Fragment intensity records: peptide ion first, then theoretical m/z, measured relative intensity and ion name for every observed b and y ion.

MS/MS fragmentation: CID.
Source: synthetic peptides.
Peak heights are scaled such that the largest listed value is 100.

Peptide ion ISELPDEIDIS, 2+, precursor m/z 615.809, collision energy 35
#1 m_z 201.123; height 11; annotation b2
#2 m_z 330.166; height 22; annotation b3
#3 m_z 334.161; height 11; annotation y3
#4 m_z 443.250; height 67; annotation b4
#5 m_z 447.245; height 33; annotation y4
#6 m_z 540.303; height 22; annotation b5
#7 m_z 576.288; height 11; annotation y5
#8 m_z 784.372; height 33; annotation b7
#9 m_z 788.367; height 100; annotation y7
#10 m_z 897.456; height 44; annotation b8
#11 m_z 1012.483; height 78; annotation b9
#12 m_z 1125.567; height 22; annotation b10

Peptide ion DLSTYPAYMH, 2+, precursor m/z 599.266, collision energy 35
#1 m_z 229.118; height 17; annotation b2
#2 m_z 287.117; height 3; annotation y2
#3 m_z 309.639; height 2; annotation y5²⁺
#4 m_z 316.150; height 9; annotation b3
#5 m_z 391.171; height 4; annotation y6²⁺
#6 m_z 417.198; height 8; annotation b4
#7 m_z 441.694; height 11; annotation y7²⁺
#8 m_z 450.181; height 9; annotation y3
#9 m_z 485.210; height 33; annotation y8²⁺
#10 m_z 521.218; height 16; annotation y4
#11 m_z 541.752; height 44; annotation y9²⁺
#12 m_z 580.261; height 100; annotation b5
#13 m_z 618.270; height 96; annotation y5
#14 m_z 677.314; height 9; annotation b6
#15 m_z 748.351; height 12; annotation b7
#16 m_z 781.334; height 41; annotation y6
#17 m_z 882.381; height 18; annotation y7
#18 m_z 911.415; height 5; annotation b8
#19 m_z 969.413; height 46; annotation y8
#20 m_z 1042.455; height 16; annotation b9

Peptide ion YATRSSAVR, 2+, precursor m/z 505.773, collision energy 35
#1 m_z 175.119; height 62; annotation y1
#2 m_z 216.632; height 1; annotation y4²⁺
#3 m_z 235.108; height 15; annotation b2
#4 m_z 260.148; height 1; annotation y5²⁺
#5 m_z 274.187; height 5; annotation y2
#6 m_z 290.148; height 2; annotation b5²⁺
#7 m_z 336.155; height 5; annotation b3
#8 m_z 338.198; height 13; annotation y6²⁺
#9 m_z 345.224; height 6; annotation y3
#10 m_z 369.182; height 3; annotation b7²⁺
#11 m_z 388.722; height 16; annotation y7²⁺
#12 m_z 418.717; height 6; annotation b8²⁺
#13 m_z 424.241; height 7; annotation y8²⁺
#14 m_z 432.257; height 21; annotation y4
#15 m_z 492.257; height 17; annotation b4
#16 m_z 519.289; height 51; annotation y5
#17 m_z 579.289; height 5; annotation b5
#18 m_z 666.321; height 5; annotation b6
#19 m_z 675.390; height 1; annotation y6
#20 m_z 737.358; height 41; annotation b7
#21 m_z 776.437; height 2; annotation y7
#22 m_z 836.426; height 100; annotation b8

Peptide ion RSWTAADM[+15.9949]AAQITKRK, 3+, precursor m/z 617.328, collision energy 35
#1 m_z 244.140; height 23; annotation b2
#2 m_z 301.656; height 2; annotation b5²⁺
#3 m_z 303.214; height 9; annotation y2
#4 m_z 323.224; height 9; annotation y5²⁺
#5 m_z 337.174; height 2; annotation b6²⁺
#6 m_z 387.253; height 9; annotation y6²⁺
#7 m_z 394.688; height 6; annotation b7²⁺
#8 m_z 422.772; height 19; annotation y7²⁺
#9 m_z 430.220; height 6; annotation b3
#10 m_z 431.309; height 17; annotation y3
#11 m_z 458.290; height 13; annotation y8²⁺
#12 m_z 468.206; height 36; annotation b8²⁺
#13 m_z 503.724; height 28; annotation b9²⁺
#14 m_z 531.267; height 40; annotation b4
#15 m_z 532.357; height 70; annotation y4
#16 m_z 539.243; height 13; annotation b10²⁺
#17 m_z 589.322; height 100; annotation y10²⁺
#18 m_z 602.305; height 77; annotation b5
#19 m_z 603.272; height 28; annotation b11²⁺
#20 m_z 624.840; height 4; annotation y11²⁺
#21 m_z 645.441; height 55; annotation y5
#22 m_z 659.814; height 6; annotation b12²⁺
#23 m_z 660.359; height 13; annotation y12²⁺
#24 m_z 673.342; height 23; annotation b6
#25 m_z 710.882; height 17; annotation y13²⁺
#26 m_z 773.499; height 62; annotation y6
#27 m_z 774.385; height 28; annotation b14²⁺
#28 m_z 788.369; height 68; annotation b7
#29 m_z 803.922; height 13; annotation y14²⁺
#30 m_z 844.536; height 26; annotation y7
#31 m_z 847.438; height 13; annotation y15²⁺
#32 m_z 852.436; height 23; annotation b15²⁺
#33 m_z 915.573; height 13; annotation y8
#34 m_z 935.404; height 19; annotation b8
#35 m_z 1006.441; height 11; annotation b9
#36 m_z 1077.478; height 11; annotation b10
#37 m_z 1205.537; height 6; annotation b11

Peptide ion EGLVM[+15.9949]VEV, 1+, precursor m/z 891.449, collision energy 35
#1 m_z 346.197; height 5; annotation y3
#2 m_z 399.224; height 5; annotation b4
#3 m_z 493.233; height 36; annotation y4
#4 m_z 546.259; height 30; annotation b5
#5 m_z 592.301; height 9; annotation y5
#6 m_z 645.328; height 88; annotation b6
#7 m_z 705.385; height 3; annotation y6
#8 m_z 774.370; height 100; annotation b7

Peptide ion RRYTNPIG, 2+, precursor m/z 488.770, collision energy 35
#1 m_z 189.123; height 2; annotation y2
#2 m_z 286.176; height 36; annotation y3
#3 m_z 289.164; height 8; annotation b4²⁺
#4 m_z 313.210; height 13; annotation b2
#5 m_z 346.185; height 70; annotation b5²⁺
#6 m_z 394.712; height 96; annotation b6²⁺
#7 m_z 400.219; height 6; annotation y4
#8 m_z 451.254; height 100; annotation b7²⁺
#9 m_z 476.273; height 8; annotation b3
#10 m_z 577.320; height 4; annotation b4
#11 m_z 664.330; height 6; annotation y6
#12 m_z 691.363; height 13; annotation b5
#13 m_z 788.416; height 4; annotation b6
#14 m_z 820.431; height 9; annotation y7

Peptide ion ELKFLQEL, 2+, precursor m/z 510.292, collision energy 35
#1 m_z 243.134; height 57; annotation b2
#2 m_z 261.145; height 39; annotation y2
#3 m_z 316.194; height 1; annotation b5²⁺
#4 m_z 371.229; height 28; annotation b3
#5 m_z 380.224; height 3; annotation b6²⁺
#6 m_z 389.203; height 45; annotation y3
#7 m_z 444.745; height 84; annotation b7²⁺
#8 m_z 445.771; height 5; annotation y7²⁺
#9 m_z 502.287; height 100; annotation y4
#10 m_z 518.297; height 3; annotation b4
#11 m_z 631.381; height 10; annotation b5
#12 m_z 649.356; height 24; annotation y5
#13 m_z 759.440; height 22; annotation b6
#14 m_z 777.451; height 30; annotation y6
#15 m_z 888.483; height 26; annotation b7
#16 m_z 890.535; height 2; annotation y7

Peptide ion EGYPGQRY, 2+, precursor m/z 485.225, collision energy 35
#1 m_z 182.081; height 3; annotation y1
#2 m_z 187.071; height 2; annotation b2
#3 m_z 310.661; height 100; annotation y5²⁺
#4 m_z 338.182; height 8; annotation y2
#5 m_z 350.135; height 15; annotation b3
#6 m_z 392.193; height 11; annotation y6²⁺
#7 m_z 394.688; height 2; annotation b7²⁺
#8 m_z 466.241; height 3; annotation y3
#9 m_z 523.262; height 16; annotation y4
#10 m_z 620.315; height 61; annotation y5
#11 m_z 788.369; height 1; annotation b7

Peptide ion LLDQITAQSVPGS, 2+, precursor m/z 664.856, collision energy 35
#1 m_z 260.124; height 42; annotation y3
#2 m_z 342.202; height 1; annotation b3
#3 m_z 359.193; height 2; annotation y4
#4 m_z 446.225; height 6; annotation y5
#5 m_z 470.261; height 2; annotation b4
#6 m_z 574.283; height 7; annotation y6
#7 m_z 583.345; height 12; annotation b5
#8 m_z 645.320; height 4; annotation y7
#9 m_z 684.393; height 4; annotation b6
#10 m_z 746.368; height 13; annotation y8
#11 m_z 755.430; height 7; annotation b7
#12 m_z 859.452; height 4; annotation y9
#13 m_z 883.488; height 9; annotation b8
#14 m_z 970.520; height 3; annotation b9
#15 m_z 1069.589; height 100; annotation b10

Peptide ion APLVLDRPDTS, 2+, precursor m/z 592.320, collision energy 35
#1 m_z 207.098; height 1; annotation y2
#2 m_z 282.181; height 13; annotation b3
#3 m_z 381.250; height 26; annotation b4
#4 m_z 402.198; height 1; annotation y7²⁺
#5 m_z 419.177; height 11; annotation y4
#6 m_z 489.274; height 12; annotation b9²⁺
#7 m_z 494.334; height 18; annotation b5
#8 m_z 508.275; height 6; annotation y9²⁺
#9 m_z 539.798; height 17; annotation b10²⁺
#10 m_z 556.801; height 38; annotation y10²⁺
#11 m_z 575.278; height 16; annotation y5
#12 m_z 609.361; height 6; annotation b6
#13 m_z 690.305; height 50; annotation y6
#14 m_z 765.462; height 23; annotation b7
#15 m_z 803.389; height 100; annotation y7
#16 m_z 902.458; height 40; annotation y8
#17 m_z 977.541; height 4; annotation b9
#18 m_z 1015.542; height 19; annotation y9

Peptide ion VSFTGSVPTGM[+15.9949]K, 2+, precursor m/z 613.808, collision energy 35
#1 m_z 187.108; height 1; annotation b2
#2 m_z 334.176; height 2; annotation b3
#3 m_z 351.170; height 3; annotation y3
#4 m_z 435.224; height 12; annotation b4
#5 m_z 447.223; height 2; annotation y9²⁺
#6 m_z 452.217; height 2; annotation y4
#7 m_z 492.245; height 6; annotation b5
#8 m_z 520.758; height 47; annotation y10²⁺
#9 m_z 549.270; height 100; annotation y5
#10 m_z 564.274; height 6; annotation y11²⁺
#11 m_z 579.277; height 5; annotation b6
#12 m_z 648.339; height 16; annotation y6
#13 m_z 678.346; height 17; annotation b7
#14 m_z 735.371; height 22; annotation y7
#15 m_z 775.398; height 1; annotation b8
#16 m_z 792.392; height 61; annotation y8
#17 m_z 876.446; height 2; annotation b9
#18 m_z 893.440; height 34; annotation y9
#19 m_z 1040.508; height 11; annotation y10
#20 m_z 1080.503; height 2; annotation b11
#21 m_z 1127.540; height 2; annotation y11

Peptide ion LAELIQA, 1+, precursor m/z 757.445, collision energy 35
#1 m_z 314.171; height 14; annotation b3
#2 m_z 331.198; height 6; annotation y3
#3 m_z 427.255; height 44; annotation b4
#4 m_z 444.282; height 4; annotation y4
#5 m_z 540.339; height 100; annotation b5
#6 m_z 573.324; height 4; annotation y5
#7 m_z 668.398; height 70; annotation b6